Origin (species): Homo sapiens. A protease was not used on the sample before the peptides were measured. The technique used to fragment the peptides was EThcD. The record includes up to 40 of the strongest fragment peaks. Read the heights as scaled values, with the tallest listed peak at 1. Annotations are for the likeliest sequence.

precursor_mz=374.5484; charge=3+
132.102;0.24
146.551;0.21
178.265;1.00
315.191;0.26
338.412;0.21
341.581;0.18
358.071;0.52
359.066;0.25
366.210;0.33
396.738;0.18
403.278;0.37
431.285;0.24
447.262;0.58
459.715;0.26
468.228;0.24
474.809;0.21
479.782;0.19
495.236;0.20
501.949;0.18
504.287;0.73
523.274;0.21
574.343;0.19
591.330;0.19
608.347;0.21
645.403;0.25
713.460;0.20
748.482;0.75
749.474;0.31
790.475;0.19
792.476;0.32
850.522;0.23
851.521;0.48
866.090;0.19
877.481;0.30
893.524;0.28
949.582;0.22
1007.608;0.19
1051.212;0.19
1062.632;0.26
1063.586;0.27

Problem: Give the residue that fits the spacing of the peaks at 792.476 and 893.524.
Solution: With a residue mass of 101.048, threonine (T) matches the gap of 101.048.

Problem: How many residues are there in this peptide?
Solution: Length: 9 residues.

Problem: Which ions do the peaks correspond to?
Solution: 132.102 y1 +L, 591.330 z5, 403.278 c3 +KTR, 645.403 c5 +EI, 792.476 c6 +F, 396.738 c6++, 893.524 c7 +T, 447.262 c7++, 504.287 c8++ +N, 877.481 z7+H

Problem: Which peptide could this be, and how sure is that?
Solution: KTREIFTNL
Confidence in the match: confident, 99%
Not ruled out: none in contention

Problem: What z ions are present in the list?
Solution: z5.

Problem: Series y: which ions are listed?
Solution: y1.